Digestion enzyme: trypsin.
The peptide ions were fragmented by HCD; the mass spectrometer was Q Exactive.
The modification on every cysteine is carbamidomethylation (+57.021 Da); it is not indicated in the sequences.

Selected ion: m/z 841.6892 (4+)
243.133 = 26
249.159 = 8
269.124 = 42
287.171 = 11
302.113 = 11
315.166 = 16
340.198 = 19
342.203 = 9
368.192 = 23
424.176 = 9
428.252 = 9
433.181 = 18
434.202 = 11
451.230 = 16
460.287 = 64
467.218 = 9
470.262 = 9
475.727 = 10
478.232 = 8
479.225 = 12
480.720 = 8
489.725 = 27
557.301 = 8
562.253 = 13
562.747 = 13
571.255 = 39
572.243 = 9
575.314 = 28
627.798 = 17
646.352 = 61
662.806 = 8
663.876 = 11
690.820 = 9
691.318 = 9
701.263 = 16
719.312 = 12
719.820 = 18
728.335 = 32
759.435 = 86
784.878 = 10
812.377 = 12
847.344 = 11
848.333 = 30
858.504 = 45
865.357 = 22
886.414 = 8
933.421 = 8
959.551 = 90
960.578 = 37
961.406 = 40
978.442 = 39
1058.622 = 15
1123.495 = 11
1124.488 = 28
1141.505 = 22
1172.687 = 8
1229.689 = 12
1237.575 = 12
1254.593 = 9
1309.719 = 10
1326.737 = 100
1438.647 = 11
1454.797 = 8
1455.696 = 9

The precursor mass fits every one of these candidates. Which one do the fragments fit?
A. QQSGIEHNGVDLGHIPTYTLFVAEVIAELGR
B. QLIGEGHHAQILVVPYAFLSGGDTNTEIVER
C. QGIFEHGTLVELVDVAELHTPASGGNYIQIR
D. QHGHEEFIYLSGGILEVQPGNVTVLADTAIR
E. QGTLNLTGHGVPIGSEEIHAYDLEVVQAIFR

QHGHEEFIYLSGGILEVQPGNVTVLADTAIR (D). Per candidate, the matched b and y ions number 0 for A, 3 for B, 0 for C, 21 for D and 0 for E.

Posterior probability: 99%
Peak labels: 460.287 (y_4+), 575.314 (y_5+), 646.352 (y_6+), 759.435 (y_7+), 858.504 (y_8+), 959.551 (y_9+), 1058.622 (y_10+), 1229.689 (y_12+), 1326.737 (y_13+), 663.876 (y_13++), 1454.797 (y_14+), 865.357 (b_7+), 433.181 (b_7++), 978.442 (b_8+), 489.725 (b_8++), 1141.505 (b_9+), 571.255 (b_9++), 1254.593 (b_10+), 627.798 (b_10++), 728.335 (b_13++), 784.878 (b_14++), 557.301 (y_5-H2O+), 315.166 (y_6-NH3++), 1309.719 (y_13-NH3+), 701.263 (b_6-NH3+), 847.344 (b_7-H2O+), 848.333 (b_7-NH3+), 424.176 (b_7-H2O++), 480.720 (b_8-H2O++), 1123.495 (b_9-H2O+), 1124.488 (b_9-NH3+), 562.253 (b_9-H2O++), 562.747 (b_9-NH3++), 662.806 (b_11-NH3++), 690.820 (b_12-H2O++), 691.318 (b_12-NH3++), 1438.647 (b_13-NH3+), 719.820 (b_13-NH3++), 243.133 (int LE), 269.124 (int PGN), 342.203 (int LEV), 368.192 (int PGNV), 470.262 (int LEVQ)